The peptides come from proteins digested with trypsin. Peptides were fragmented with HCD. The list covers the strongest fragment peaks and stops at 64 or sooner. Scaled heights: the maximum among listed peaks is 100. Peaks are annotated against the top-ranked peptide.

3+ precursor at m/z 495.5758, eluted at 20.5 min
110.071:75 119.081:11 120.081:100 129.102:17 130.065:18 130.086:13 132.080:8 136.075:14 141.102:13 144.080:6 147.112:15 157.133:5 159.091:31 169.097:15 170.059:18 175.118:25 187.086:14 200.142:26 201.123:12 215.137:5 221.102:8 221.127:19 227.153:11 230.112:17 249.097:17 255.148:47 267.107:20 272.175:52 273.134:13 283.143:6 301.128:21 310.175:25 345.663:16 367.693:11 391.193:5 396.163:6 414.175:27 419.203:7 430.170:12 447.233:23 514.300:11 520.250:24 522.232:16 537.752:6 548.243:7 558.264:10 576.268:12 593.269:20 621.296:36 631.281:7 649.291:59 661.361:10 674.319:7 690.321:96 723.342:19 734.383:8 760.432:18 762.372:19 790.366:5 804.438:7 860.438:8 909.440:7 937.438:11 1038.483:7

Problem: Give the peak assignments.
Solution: 147.11 -> y(1), 310.18 -> y(2), 447.23 -> y(3), 723.34 -> y(5), 520.25 -> b(4), 649.29 -> b(5), 762.37 -> b(6), 909.44 -> b(7), 1038.48 -> b(8), 129.10 -> y(1)-18, 130.09 -> y(1)-17, 558.26 -> y(4)-18, 631.28 -> b(5)-18, 221.13 -> a(2), 621.30 -> a(5), 734.38 -> a(6), 396.16 -> internal FEH-18, 414.18 -> internal FEH, 419.20 -> internal FRD, 430.17 -> internal EHY, 548.24 -> internal FRDE, 110.07 -> imm. H, 120.08 -> imm. F, 136.08 -> imm. Y

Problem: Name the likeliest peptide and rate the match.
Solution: TFRDELFEHYK, 0.99
Apparently also in the isolation window: WLPAMSER [z=2] - 175.12 -> y(1), 391.19 -> y(3), 522.23 -> y(4), 593.27 -> y(5), 690.32 -> y(6)